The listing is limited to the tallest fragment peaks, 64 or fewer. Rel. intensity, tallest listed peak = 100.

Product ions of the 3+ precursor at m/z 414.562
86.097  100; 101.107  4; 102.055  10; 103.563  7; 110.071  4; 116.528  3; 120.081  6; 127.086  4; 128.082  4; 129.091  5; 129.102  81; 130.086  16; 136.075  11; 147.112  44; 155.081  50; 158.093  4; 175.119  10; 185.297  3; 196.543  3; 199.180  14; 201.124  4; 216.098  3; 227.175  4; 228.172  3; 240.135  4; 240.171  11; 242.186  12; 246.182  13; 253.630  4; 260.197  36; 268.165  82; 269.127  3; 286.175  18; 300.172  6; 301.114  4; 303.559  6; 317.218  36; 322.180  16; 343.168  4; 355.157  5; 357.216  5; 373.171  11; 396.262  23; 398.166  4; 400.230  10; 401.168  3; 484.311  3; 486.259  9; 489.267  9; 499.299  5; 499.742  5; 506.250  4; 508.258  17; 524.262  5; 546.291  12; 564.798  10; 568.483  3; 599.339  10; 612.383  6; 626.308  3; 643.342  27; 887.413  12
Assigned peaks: 147.11: y1 | 246.18: y2 | 489.27: y4 | 546.29: y5 | 643.34: y6 | 322.18: y6++ | 887.41: y8 | 508.26: y9++ | 564.80: y10++ | 227.18: b2 | 484.31: b4 | 599.34: b5 | 300.17: b5++ | 129.10: y1-H2O | 130.09: y1-NH3 | 228.17: y2-H2O | 357.22: y3-H2O | 626.31: y6-NH3 | 499.74: y9-NH3++ | 199.18: a2 | 269.13: int PGN | 301.11: int GNE | 373.17: int KED | 398.17: int PGNE | 486.26: int LKED | 86.10: L/I immonium | 101.11: K immonium | 102.06: E immonium
Match: LLKEDPGNEVK (99%)
Molecular formula: C54H92N14O19 | Calculated mass: 1240.6663 Da | Share of listed intensity explained: 53% | Cleavages seen: 9 of 10 | Order not shown by the fragments: N8-E9

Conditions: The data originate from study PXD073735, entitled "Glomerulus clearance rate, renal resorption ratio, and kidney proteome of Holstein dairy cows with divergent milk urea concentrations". The analysed material came from Bos taurus. The sample: strain: German Holstein; material: kidney cortex and medulla; medium: total mixed ration, 15% crude protein. The digesting enzyme was trypsin. Spectra were acquired on Q Exactive HF.